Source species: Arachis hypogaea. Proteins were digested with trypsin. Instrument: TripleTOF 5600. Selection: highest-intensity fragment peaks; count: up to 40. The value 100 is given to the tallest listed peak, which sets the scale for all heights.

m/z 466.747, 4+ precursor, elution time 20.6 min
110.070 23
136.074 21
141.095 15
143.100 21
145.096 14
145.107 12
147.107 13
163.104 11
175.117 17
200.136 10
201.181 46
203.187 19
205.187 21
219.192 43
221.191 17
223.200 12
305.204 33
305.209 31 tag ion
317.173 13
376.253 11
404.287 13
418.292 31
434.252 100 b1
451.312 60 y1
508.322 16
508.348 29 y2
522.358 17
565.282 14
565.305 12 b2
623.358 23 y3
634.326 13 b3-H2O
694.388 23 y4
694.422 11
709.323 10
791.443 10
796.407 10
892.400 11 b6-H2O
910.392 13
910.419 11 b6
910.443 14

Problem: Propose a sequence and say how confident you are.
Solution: [+304.2054]-EMSGSNIFADGK[+304.2054] - confident, 99%

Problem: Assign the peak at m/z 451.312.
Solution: Peak m/z 451.312 -> y1: the last residue (K), charge 1+.

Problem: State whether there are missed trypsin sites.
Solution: Zero.

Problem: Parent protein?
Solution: DUF4057 domain-containing protein (Ahy_A07g033531, A0A445C9H3), residues 251 to 262; number of other genes with the same peptide: 1.